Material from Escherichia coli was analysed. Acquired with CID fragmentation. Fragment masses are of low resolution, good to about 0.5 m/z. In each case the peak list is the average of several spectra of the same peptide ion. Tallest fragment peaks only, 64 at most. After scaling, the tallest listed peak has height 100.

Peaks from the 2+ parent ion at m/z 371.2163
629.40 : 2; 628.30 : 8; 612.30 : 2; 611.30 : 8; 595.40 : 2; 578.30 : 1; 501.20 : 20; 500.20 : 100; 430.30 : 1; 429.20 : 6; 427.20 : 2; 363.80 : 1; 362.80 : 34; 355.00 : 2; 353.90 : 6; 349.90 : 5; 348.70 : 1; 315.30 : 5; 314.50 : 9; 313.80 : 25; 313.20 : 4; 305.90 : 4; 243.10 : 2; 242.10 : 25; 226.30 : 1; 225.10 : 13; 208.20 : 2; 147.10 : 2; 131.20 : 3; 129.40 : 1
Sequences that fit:
#1 LQANPAK	99%
Modifications: none
Elemental formula: C32H56N10O10
Calculated mass: 740.4181 Da
Intensity explained: 69%
Order taken from the database: P5-A6
Peak labels: y1 147.10 | y4 429.20 | y5 500.20 | y6 628.30 | y6^2 314.50 | b2 242.10 | b3 313.20 | b4 427.20 | b6 595.40 | y6-NH3 611.30 | b2-NH3 225.10 | b6-NH3 578.30 | y4 isotope 430.30 | y5 isotope 501.20 | y6-NH3 isotope 612.30 | y6 isotope 629.40